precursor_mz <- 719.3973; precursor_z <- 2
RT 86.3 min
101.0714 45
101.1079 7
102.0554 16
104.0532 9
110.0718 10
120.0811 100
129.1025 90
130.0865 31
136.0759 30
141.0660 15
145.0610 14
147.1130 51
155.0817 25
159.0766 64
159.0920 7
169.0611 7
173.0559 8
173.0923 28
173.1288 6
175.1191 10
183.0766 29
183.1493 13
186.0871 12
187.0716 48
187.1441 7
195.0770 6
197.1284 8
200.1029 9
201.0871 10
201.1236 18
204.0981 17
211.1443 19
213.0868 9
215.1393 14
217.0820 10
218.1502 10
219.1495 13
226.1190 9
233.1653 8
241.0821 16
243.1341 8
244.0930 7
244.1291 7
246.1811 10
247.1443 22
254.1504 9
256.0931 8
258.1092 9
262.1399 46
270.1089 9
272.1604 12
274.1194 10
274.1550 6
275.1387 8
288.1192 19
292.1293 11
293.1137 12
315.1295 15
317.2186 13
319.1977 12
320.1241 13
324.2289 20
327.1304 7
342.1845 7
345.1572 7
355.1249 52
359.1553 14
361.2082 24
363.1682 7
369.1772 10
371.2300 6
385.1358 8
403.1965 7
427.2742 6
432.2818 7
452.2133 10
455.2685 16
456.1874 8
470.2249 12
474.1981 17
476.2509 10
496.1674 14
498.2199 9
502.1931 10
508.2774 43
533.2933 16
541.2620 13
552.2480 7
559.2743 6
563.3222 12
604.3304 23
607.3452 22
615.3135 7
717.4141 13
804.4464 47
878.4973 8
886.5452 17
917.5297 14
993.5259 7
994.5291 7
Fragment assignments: y1 = 147.1130, y2 = 218.1502, y3 = 319.1977, y4 = 432.2818, y5 = 563.3222, y8 = 886.5452, b4 = 552.2480, y1-H2O = 129.1025, y1-NH3 = 130.0865, y2-NH3 = 201.1236, b2-H2O = 274.1550, b2-NH3 = 275.1387, b3-H2O = 403.1965, a1 = 101.1079, Imm-E = 102.0554, Imm-M = 104.0532, Imm-Y = 136.0759
Suggested sequence: KYEMPIIMLTAK, 90%
Mods: none
Calculated mass: 1436.7771 Da
Backbone bonds with an ion: 6 of 11
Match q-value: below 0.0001
Neutral mass: 1436.780 Da
Stretches of unproven order: K1-M4, P5-I7

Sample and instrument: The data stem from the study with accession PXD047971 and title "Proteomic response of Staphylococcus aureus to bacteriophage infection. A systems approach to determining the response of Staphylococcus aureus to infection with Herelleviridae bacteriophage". The sample derives from Staphylococcus aureus. Recorded for this sample: strain: SA191REV (sequence type 239); material: cells; medium: LB. Digestion: trypsin. Mass spectrometer: Q Exactive HF.